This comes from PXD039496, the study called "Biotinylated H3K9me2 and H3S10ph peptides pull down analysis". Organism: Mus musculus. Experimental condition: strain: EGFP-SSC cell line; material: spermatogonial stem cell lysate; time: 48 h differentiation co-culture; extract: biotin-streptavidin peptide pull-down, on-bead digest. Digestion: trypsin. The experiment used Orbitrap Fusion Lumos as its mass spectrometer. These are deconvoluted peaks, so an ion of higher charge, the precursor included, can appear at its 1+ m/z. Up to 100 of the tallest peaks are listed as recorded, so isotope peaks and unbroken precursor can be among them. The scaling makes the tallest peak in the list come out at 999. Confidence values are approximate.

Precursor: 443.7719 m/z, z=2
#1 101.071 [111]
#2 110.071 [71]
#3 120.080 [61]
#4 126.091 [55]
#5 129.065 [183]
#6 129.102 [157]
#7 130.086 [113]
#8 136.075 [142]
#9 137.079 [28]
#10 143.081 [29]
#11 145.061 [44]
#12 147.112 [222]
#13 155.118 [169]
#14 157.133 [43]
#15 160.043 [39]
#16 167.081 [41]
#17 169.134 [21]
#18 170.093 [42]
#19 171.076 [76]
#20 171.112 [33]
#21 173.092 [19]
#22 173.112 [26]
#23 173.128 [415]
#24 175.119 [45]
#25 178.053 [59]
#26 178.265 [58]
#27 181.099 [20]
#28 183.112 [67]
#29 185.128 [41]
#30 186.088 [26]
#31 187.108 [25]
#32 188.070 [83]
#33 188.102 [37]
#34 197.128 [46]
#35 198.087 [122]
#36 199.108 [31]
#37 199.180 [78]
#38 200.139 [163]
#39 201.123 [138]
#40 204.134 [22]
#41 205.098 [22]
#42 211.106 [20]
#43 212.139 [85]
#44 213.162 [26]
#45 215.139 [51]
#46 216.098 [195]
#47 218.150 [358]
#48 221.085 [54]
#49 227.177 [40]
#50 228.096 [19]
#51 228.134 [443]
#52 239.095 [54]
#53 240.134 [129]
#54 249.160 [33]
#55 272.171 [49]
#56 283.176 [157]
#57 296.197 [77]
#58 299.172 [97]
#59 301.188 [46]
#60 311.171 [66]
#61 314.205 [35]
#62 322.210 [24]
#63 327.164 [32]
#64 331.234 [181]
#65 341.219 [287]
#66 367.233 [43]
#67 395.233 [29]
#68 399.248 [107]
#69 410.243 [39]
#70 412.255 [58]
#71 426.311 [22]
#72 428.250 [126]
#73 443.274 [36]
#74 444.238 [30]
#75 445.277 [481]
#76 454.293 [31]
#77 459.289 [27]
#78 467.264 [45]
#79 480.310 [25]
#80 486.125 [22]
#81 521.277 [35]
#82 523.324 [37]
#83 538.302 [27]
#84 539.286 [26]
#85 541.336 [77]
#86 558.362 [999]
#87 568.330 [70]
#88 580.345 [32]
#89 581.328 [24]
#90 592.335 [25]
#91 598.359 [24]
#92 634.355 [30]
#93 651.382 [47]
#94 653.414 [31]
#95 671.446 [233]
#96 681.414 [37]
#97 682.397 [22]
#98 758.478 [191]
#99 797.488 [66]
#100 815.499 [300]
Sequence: AGSLLNLAK (confident, 99%)
PTMs: none
Formula: C39H71N11O12
Calculated monoisotopic mass: 885.5284 Da
Precursor mass error: +1.0 ppm
Bond coverage: 7 of 8
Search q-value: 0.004
From protein: Nucleolar protein 58 (Nop58, Q6DFW4)
Protein positions: 302-310
Organism: Mus musculus
Measured neutral mass: 885.529 Da
Cleavage: one end was not made by the enzyme
Order not shown by the fragments: L5-N6
Peak annotations: {"101.071": "a2+", "129.065": "b2+", "129.102": "y1-H2O+", "130.086": "y1-NH3+", "145.061": "internal-GS", "147.112": "y1+", "157.133": "internal-LA-CO", "185.128": "internal-LA", "188.102": "a3+", "198.087": "b3-H2O+", "199.180": "internal-LL-CO", "200.139": "y2-H2O+", "201.123": "y2-NH3+", "216.098": "b3+", "218.150": "y2+", "227.177": "internal-LL", "228.134": "internal-LN", "299.172": "internal-NLA", "311.171": "b4-H2O+", "314.205": "y3-NH3+", "331.234": "y3+", "341.219": "internal-LLN", "399.248": "y8-H2O++", "412.255": "internal-LNLA", "428.250": "y4-NH3+", "538.302": "b6-H2O+", "539.286": "b6-NH3+", "541.336": "y5-NH3+", "558.362": "y5+", "651.382": "b7-H2O+", "671.446": "y6+", "758.478": "y7+", "797.488": "y8-H2O+", "815.499": "y8+"}